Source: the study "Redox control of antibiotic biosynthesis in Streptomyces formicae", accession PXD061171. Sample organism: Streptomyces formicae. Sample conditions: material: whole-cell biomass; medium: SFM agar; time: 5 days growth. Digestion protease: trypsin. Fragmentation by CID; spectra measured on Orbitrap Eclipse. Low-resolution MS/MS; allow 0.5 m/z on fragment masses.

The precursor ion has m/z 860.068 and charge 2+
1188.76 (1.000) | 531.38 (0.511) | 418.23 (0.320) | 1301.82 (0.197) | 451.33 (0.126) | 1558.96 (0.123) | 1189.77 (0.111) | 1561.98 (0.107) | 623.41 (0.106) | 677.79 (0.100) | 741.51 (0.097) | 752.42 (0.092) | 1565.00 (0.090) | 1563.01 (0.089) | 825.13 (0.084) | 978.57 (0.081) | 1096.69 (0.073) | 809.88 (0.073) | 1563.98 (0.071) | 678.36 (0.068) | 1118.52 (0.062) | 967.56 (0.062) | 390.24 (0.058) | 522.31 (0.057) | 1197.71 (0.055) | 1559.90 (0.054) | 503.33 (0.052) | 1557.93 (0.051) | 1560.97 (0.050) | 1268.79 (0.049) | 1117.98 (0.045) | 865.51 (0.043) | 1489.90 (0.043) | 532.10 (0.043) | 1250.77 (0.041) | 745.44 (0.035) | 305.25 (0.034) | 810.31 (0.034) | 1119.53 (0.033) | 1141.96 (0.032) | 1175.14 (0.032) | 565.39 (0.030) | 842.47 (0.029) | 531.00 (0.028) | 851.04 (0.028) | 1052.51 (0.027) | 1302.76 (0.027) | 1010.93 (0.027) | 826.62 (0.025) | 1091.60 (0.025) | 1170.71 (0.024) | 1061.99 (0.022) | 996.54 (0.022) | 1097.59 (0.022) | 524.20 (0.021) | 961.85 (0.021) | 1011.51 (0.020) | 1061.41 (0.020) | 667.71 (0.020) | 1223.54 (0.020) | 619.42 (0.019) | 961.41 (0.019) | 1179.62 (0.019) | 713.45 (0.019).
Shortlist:
* [TMTpro]-LIPLLLETAK[TMTpro] 0.99
Molecular formula: C69[13C]14H145N13[15N]4O20; Calculated monoisotopic mass: 1718.1203 Da; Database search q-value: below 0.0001; From protein: UL36 very large tegument protein (KY5_6700, A0A291QJH9); Position in protein: 479-488; Order taken from the database: none
Fragment matches:
mz,ion
451.33,y1+
522.31,y2+
623.41,y3+
752.42,y4+
865.51,y5+
978.57,y6+
1091.60,y7+
1188.76,y8+
1301.82,y9+
418.23,b1+
531.38,b2+
741.51,b4+
967.56,b6+
1096.69,b7+
1197.71,b8+
1268.79,b9+
1170.71,y8-H2O+
1250.77,b9-H2O+
390.24,a1+
503.33,a2+
713.45,a4+
826.62,a5+
851.04,parent-H2O++
1097.59,b7+ 13C
1189.77,y8+ 13C
1302.76,y9+ 13C